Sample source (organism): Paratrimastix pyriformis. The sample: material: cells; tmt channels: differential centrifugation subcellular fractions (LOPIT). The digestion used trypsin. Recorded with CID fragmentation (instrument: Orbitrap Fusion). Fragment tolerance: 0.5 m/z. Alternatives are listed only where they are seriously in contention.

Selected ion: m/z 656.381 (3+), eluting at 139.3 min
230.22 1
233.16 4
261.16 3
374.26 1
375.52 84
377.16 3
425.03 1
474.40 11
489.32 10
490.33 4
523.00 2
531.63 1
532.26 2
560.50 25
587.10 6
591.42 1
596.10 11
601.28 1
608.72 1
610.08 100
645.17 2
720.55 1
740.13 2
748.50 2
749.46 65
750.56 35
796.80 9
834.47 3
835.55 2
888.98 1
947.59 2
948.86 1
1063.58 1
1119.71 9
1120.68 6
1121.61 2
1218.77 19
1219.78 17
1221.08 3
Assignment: [+229.1629]-FTIENIDGVPYIK[+229.1629] (prob. 99%)
Formula: C87[13C]8H149N17[15N]2O25
Theoretical neutral mass: 1966.1181 Da
Intensity explained: 89%
Cleavages seen: 8 of 12
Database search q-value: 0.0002
Protein match: 2'-phosphotransferase (PAPYR_717, A0ABQ8V0V5)
Location: 74-86
Species: Paratrimastix pyriformis
Measured neutral mass: 1966.121 Da
Assignments: y4++ = 375.52; b1 = 377.16; b6++ = 474.40; y2 = 489.32; y2 13C = 490.33; b8++ = 560.50; b3 = 591.42; b9++ = 610.08; y4 = 749.46; y4 13C = 750.56; b12++ = 796.80; b5 = 834.47; b5 13C = 835.55; b6 = 947.59; b8 = 1119.71; b8 13C = 1120.68; b9 = 1218.77; b9 13C = 1219.78